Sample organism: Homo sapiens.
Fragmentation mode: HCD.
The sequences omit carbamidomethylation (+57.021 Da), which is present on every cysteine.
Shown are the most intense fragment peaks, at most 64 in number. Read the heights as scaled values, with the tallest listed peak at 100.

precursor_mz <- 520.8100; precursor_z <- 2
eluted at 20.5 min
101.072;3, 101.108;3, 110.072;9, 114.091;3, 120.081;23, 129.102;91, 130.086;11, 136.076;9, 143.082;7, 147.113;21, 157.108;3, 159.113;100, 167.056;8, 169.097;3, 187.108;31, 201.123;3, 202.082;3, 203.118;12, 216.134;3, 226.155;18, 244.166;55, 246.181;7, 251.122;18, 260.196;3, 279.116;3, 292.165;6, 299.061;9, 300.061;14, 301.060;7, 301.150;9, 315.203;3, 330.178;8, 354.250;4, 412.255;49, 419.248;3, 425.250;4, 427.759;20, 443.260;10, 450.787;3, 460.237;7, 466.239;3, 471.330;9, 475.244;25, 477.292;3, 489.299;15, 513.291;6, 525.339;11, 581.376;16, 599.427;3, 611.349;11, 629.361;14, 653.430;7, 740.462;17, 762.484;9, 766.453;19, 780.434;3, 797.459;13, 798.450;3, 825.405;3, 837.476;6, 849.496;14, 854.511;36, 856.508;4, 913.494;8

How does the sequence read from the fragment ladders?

In neutral form, the 2+ precursor at m/z 520.8100 has a mass of 1039.605 Da.

y series (read from the C-terminus; start 19.018, water plus a proton):
y1 147.113: +128.095 = K
y2 244.166: +97.053 = P
y3 315.203: +71.037 = A
y4 412.255: +97.052 = P
y5 525.339: +113.084 = L/I
y6 653.430: +128.091 = K
y7 740.462: +87.032 = S
y8 854.511: +114.049 = N
From the final y ion to the whole peptide (MH+): 186.10 = perhaps S + V (order unknown)

b series from the N-terminal end, starting value H+ (1.007):
b2 187.108: +186.101 = perhaps S + V (order unknown)
b3 301.150: +114.042 = N
b? 629.361: +328.211 = a gap, not read here
b? 797.459: +168.098 = perhaps A + P (order unknown)
Spacing between the final b ion and MH+ minus water: 225.14 = perhaps K + P (order unknown)

The steps fix [gap 186.101]NSKLPAPK, where a mass stands for residues that they leave open. L stands for leucine or isoleucine, which have the same mass.

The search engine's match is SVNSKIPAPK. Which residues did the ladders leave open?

The gap of 186.101 is SV, calculated 186.100.
Peptide mass: 1039.603 Da (calculated).

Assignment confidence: almost certain, 99%
Fragment annotation: 101.108 = immonium K, 129.102 = y1-H2O, 130.086 = y1-NH3, 147.113 = y1, 159.113 = a2, 169.097 = b2-H2O, 187.108 = b2, 202.082 = internal-NS, 216.134 = internal-SK, 226.155 = y2-H2O, 244.166 = y2, 301.150 = b3, 315.203 = y3, 330.178 = internal-NSK, 412.255 = y4, 419.248 = y8-NH3++, 427.759 = y8++, 443.260 = internal-NSKI, 477.292 = y9++, 525.339 = y5, 611.349 = b6-H2O, 629.361 = b6, 653.430 = y6, 740.462 = y7, 797.459 = b8, 837.476 = y8-NH3, 854.511 = y8